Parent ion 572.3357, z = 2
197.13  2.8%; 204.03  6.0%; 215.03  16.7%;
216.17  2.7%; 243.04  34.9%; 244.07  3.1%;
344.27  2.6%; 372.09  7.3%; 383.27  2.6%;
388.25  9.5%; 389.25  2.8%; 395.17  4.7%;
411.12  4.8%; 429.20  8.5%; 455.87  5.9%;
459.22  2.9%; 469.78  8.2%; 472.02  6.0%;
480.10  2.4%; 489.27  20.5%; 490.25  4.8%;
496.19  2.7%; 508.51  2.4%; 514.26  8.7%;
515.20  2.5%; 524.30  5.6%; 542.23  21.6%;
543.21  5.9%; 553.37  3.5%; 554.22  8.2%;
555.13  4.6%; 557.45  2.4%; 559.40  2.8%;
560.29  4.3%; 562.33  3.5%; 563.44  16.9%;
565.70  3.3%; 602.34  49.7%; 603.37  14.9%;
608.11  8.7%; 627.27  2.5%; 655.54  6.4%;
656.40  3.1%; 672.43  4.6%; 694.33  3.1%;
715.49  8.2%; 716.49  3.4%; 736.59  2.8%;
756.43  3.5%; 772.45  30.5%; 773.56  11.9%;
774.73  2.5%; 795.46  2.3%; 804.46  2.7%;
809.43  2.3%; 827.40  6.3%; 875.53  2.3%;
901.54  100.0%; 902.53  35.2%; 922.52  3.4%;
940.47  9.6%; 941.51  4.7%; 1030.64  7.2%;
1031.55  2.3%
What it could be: {"IEEGIITAIGK": "99%"}
Chemical formula: C51H90N12O17; Cleavages seen: 9 of 10; From protein: Dihydroorotase (pyrC, A0A7W0BZF3); Position in protein: 24-34; Neutral mass: 1142.657 Da
Ions assigned:
m/z 204.03: y2
m/z 388.25: y4
m/z 489.27: y5
m/z 602.34: y6
m/z 715.49: y7
m/z 772.45: y8
m/z 901.54: y9
m/z 1030.64: y10
m/z 243.04: b2
m/z 372.09: b3
m/z 429.20: b4
m/z 542.23: b5
m/z 756.43: b7
m/z 827.40: b8
m/z 940.47: b9
m/z 411.12: b4-H2O
m/z 524.30: b5-H2O
m/z 809.43: b8-H2O
m/z 922.52: b9-H2O
m/z 215.03: a2
m/z 514.26: a5
m/z 563.44: prec-H2O++
m/z 389.25: y4 13C
m/z 490.25: y5 13C
m/z 543.21: b5 13C
m/z 603.37: y6 13C
m/z 716.49: y7 13C
m/z 773.56: y8 13C
m/z 902.53: y9 13C
m/z 941.51: b9 13C
m/z 1031.55: y10 13C

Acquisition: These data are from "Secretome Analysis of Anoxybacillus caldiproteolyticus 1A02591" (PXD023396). The sample comes from Thermaerobacillus caldiproteolyticus. Conditions of this sample: strain: 1A02591; material: culture supernatant (secretome); medium: casein medium (0.3% casein, 0.2% yeast extract, artificial seawater, pH 7.5); time: 12 h growth at 55°C; extract: TCA/acetone precipitated proteins, trypsin digest; genome: JAEILW000000000. Proteolysis: trypsin. MS instrument: LTQ Orbitrap Elite | fragmentation: CID. Low-resolution MS/MS; allow 0.5 m/z on fragment masses.